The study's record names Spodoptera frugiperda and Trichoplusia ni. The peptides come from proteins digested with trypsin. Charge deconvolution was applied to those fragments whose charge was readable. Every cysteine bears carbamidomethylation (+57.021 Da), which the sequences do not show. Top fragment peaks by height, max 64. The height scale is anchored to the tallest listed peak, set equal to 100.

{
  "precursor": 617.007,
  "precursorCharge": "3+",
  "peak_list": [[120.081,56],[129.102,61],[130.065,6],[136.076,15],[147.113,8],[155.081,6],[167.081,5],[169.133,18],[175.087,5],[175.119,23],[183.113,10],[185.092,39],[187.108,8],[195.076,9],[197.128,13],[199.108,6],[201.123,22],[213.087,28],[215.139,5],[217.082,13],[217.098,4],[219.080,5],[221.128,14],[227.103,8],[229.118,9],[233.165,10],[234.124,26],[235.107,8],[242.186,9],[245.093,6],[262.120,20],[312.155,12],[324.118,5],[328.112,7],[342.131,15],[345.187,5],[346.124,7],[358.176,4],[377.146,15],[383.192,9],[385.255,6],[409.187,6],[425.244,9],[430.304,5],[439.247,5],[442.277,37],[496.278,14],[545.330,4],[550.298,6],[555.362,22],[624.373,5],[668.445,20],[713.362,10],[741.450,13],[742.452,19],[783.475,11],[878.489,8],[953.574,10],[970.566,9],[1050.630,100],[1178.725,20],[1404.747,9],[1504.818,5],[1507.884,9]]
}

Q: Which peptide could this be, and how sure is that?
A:
* DPESEIKPGLDLLGPIR: 0.99

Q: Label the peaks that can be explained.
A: y1 at 175.119; a2 at 185.092; b2-H2O at 195.076; b2 at 213.087; b3-H2O at 324.118; internal ESE-H2O at 328.112; b3 at 342.131; internal ESE at 346.124; internal PGLD at 383.192; y3 at 385.255; y4 at 442.277; internal PGLDL at 496.278; y5 at 555.362; y6 at 668.445; y7 at 783.475; y9 at 953.574; y10 at 1050.630; y11 at 1178.725; y14 at 1507.884

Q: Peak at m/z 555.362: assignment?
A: Ion: y5. m/z: 555.362. Corresponds to the last 5 residues (LGPIR), charge 1+.

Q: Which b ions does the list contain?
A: b2 and b3.

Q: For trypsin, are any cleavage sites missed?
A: Missed sites: 0.

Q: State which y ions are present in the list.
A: y1, y3, y4, y5, y6, y7, y9, y10, y11 and y14.